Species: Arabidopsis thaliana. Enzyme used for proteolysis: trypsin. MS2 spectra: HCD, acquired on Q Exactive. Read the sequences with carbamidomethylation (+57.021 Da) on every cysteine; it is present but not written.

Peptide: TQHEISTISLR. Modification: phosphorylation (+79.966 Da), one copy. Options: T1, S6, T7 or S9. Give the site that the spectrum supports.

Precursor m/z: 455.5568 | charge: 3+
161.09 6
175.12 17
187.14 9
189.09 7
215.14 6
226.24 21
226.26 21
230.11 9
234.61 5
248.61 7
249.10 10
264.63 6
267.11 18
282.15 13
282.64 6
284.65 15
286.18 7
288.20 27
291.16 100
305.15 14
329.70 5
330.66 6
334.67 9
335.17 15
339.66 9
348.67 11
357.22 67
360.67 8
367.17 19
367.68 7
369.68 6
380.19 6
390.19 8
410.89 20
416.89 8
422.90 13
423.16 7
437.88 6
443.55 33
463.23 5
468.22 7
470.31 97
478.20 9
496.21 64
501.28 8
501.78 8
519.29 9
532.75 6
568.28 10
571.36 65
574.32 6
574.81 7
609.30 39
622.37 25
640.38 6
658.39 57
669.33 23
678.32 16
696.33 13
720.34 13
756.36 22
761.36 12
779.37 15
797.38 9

Assigned site S9: TQHEISTIS(+79.97)LR. y4^2 at 284.65 and b7 at 797.38 can be matched with the modification on S9, but not with it on T7. Ion evidence (y4^2 at 284.65, y5^2 at 335.17 and y5 at 669.33) fits S9, not S6. The fragment evidence, b4 at 496.21, b5 at 609.30 and y5 at 669.33, agrees with S9 but not with T1.

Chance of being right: 99%
Peaks accounted for: int. ST-28 (161.09); y1 (175.12); int. TI-28 (187.14); int. ST (189.09); int. TI (215.14); b2 (230.11); b4^2 (248.61); int. HE-18 (249.10); int. HE (267.11); y4^2 (284.65); y5-98^2 (286.18); y2 (288.20); b5^2 (305.15); y6-98^2 (329.70); y5^2 (335.17); b6-18^2 (339.66); b6^2 (348.67); y3-98 (357.22); b3 (367.17); y6-18^2 (369.68); int. HEI (380.19); b7-18^2 (390.19); precursor-98^3 (422.90); a4 (468.22); y4-98 (470.31); b4-18 (478.20); b4 (496.21); y9-98^2 (519.29); y4 (568.28); y5-98 (571.36); b5 (609.30); y6-98 (658.39); y5 (669.33); b6-18 (678.32); b6 (696.33); y6 (756.36); b7-18 (779.37); b7 (797.38)